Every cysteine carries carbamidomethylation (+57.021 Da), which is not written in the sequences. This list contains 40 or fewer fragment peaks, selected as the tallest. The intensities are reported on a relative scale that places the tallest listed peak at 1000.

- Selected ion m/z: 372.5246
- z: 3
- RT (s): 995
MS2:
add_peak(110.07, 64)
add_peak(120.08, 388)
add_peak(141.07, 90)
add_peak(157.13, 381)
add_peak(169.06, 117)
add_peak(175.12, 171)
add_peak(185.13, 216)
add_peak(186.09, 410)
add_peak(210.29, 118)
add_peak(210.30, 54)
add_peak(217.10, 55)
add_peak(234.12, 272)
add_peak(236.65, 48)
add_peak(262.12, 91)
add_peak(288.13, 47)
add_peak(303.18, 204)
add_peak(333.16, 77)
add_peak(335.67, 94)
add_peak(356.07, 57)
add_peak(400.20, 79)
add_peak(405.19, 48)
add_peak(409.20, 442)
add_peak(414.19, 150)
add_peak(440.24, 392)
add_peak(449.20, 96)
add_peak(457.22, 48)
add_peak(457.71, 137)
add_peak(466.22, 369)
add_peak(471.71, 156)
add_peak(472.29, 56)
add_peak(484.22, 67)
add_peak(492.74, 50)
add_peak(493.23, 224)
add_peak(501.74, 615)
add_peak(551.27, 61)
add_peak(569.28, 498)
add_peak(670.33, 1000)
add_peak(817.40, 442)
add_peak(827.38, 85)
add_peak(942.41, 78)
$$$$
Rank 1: IANFTEHQR
Est. probability: 99%
Elemental formula: C48H74N16O15 | Calculated monoisotopic mass: 1114.5520 Da | Matched intensity: 84% | Bonds covered: 8 of 8 | From protein: Zinc finger protein 624 (ZNF624, Q9P2J8) | Organism: Homo sapiens | Neutral mass: 1114.552 Da
Ions assigned: H immonium 110.07, F immonium 120.08, a2 157.13, y1 175.12, b2 185.13, internal AN 186.09, internal NF-28 234.12, internal NF 262.12, y2 303.18, internal ANF 333.16, y5^2 335.67, y6-18^2 400.20, y6^2 409.20, y3 440.24, y7-18^2 457.22, y7-17^2 457.71, y7^2 466.22, y8-18^2 492.74, y8-17^2 493.23, y8^2 501.74, y4-18 551.27, y4 569.28, y5 670.33, y6 817.40

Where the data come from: Species: Homo sapiens. Conditions of this sample: strain: U2OS; material: cells; method: Q Exactive HF; fraction: F3. Digestion: trypsin. Ion dissociation was performed by HCD.